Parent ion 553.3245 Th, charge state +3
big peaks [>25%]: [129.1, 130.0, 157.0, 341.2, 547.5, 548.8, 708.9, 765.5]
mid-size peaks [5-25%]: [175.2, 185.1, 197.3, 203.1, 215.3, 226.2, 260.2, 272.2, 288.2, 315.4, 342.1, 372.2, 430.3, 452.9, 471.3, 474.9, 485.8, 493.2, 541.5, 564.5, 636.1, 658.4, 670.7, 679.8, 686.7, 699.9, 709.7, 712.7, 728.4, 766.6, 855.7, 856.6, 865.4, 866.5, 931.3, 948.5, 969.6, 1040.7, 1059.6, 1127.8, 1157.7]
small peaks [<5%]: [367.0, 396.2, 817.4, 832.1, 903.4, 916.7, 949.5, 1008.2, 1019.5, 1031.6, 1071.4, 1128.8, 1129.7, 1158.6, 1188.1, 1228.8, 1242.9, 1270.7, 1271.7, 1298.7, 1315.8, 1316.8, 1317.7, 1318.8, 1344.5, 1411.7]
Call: KLTSTSAITRQPNIK (prob. 0.99)
Molecular formula: C71H128N22O23; Theoretical neutral mass: 1656.9523 Da; Precursor error: -0.4 ppm; Explained intensity: 37%; From protein: Phosphofurin acidic cluster sorting protein 1 (Pacs1, Q8K212); Species: Mus musculus; Precursor neutral mass: 1656.952 Da; Order taken from the database: P12-N13, I14-K15
Ions assigned: [(129.1, "y1-H2O"), (708.9, "y13^2+"), (765.5, "y14^2+"), (547.5, "precursor-H2O^3+"), (430.3, "b4"), (699.9, "b13^2+ or y13-H2O^2+"), (564.5, "y10^2+"), (658.4, "y12^2+"), (856.6, "y7"), (471.3, "y4"), (969.6, "y8"), (260.2, "y2"), (1059.6, "b10"), (315.4, "a3"), (1127.8, "y10"), (1040.7, "y9"), (1228.8, "y11"), (1128.8, "y10 iso1"), (903.4, "b9"), (1315.8, "y12"), (1316.8, "y12 iso1")]

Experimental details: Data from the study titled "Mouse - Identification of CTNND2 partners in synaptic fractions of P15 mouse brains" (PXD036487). Material from Mus musculus was analysed. Recorded for this sample: strain: Swiss; material: brain synaptic membrane fraction; time: postnatal day 15. Protein digestion was performed with trypsin. Acquisition: HCD on Orbitrap Fusion. The fragment scans are low resolution (about ±0.5 m/z).